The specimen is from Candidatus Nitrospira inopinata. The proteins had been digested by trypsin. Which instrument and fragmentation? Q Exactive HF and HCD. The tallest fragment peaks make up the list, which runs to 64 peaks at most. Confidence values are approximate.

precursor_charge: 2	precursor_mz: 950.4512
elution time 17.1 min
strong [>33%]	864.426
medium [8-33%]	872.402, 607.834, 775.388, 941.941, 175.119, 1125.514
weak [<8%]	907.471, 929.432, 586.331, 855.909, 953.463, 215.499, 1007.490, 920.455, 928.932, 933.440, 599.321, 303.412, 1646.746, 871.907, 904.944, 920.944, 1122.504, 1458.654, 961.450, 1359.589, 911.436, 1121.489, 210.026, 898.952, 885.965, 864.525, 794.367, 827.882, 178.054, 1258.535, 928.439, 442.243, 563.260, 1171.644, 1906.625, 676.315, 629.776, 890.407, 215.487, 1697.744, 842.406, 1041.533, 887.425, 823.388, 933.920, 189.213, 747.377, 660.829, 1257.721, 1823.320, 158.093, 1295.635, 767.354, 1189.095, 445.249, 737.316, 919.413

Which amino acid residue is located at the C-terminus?
Arginine, R.

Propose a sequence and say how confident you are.
GDLRVTHC(+57.02)ADVAC(+57.02)QAAR (prob. 99%)

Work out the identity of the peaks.
158.093 (y1-NH3) | 175.119 (y1) | 442.243 (b4) | 445.249 (y4) | 563.260 (b10++) | 629.776 (y11++) | 676.315 (y6) | 775.388 (y7) | 827.882 (b15++) | 855.909 (y15-NH3++) | 864.426 (y15++) | 872.402 (y8-H2O) | 890.407 (y8) | 941.941 (prec-NH3++) | 961.450 (y9) | 1121.489 (y10) | 1125.514 (b10) | 1258.535 (y11) | 1295.635 (b12) | 1359.589 (y12) | 1458.654 (y13)